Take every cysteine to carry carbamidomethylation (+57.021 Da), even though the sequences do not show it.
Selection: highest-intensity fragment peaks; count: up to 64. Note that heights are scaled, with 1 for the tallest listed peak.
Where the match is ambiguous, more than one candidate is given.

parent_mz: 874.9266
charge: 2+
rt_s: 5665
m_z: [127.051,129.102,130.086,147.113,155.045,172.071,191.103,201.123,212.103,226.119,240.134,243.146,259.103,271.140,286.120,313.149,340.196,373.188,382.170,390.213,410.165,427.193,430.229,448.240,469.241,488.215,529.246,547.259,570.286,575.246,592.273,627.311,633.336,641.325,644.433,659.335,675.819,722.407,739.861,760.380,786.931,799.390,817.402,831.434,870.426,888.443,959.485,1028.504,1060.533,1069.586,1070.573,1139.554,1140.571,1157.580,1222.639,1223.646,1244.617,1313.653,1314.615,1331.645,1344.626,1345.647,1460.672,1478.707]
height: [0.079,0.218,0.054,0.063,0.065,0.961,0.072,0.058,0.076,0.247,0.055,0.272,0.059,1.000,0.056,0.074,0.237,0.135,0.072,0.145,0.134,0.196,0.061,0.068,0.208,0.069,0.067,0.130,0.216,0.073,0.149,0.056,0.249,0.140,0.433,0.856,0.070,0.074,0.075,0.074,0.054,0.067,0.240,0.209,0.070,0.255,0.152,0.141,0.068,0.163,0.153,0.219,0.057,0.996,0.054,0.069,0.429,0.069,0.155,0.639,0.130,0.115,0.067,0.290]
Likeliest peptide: GNVFSSPTAAGTPNKETA [confident]
Chemical formula: C74H117N21O28
Monoisotopic mass: 1747.8377 Da
Error: +0.5 ppm
Matched intensity: 66%
Backbone bonds with an ion: 13 of 17
Protein match: Caldesmon (CALD1, Q05682)
Residues whose order the peaks leave open: G1-N2, P13-N14, K15-E16, T17-A18
Peaks accounted for: 155.045 [b2-NH3]; 172.071 [b2]; 191.103 [y2]; 212.103 [int. PN]; 243.146 [a3]; 271.140 [b3]; 313.149 [int. TPN]; 340.196 [int. PNK]; 430.229 [y4-H2O]; 448.240 [y4]; 469.241 [int. PNKE]; 488.215 [b5-NH3]; 570.286 [y12-H2O++]; 575.246 [b6-NH3]; 592.273 [b6]; 641.325 [y6-H2O]; 659.335 [y6]; 739.861 [y15++]; 760.380 [y7]; 799.390 [y8-H2O]; 817.402 [y8]; 870.426 [y9-H2O]; 888.443 [y9]; 959.485 [y10]; 1060.533 [y11]; 1157.580 [y12]; 1244.617 [y13]; 1314.615 [y14-NH3]; 1331.645 [y14]; 1478.707 [y15]

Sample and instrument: Sample source (organism): Homo sapiens. Method development for a DNA pull-down combined with on-bead digestion and dimethyl labeling or label-free LC-MS/MS quantification to identify transcription factors binding specific DNA motifs. Pull-down conditions (digestion, detergent, extract and DNA amounts) are optimised with an SP1 motif, then applied to GATA1, RUNX1 and SP1 motifs in K562 cells, primary foreskin fibroblasts and PBMCs, alongside deep nuclear proteomes of K562 and PBMCs. Frag. method: HCD.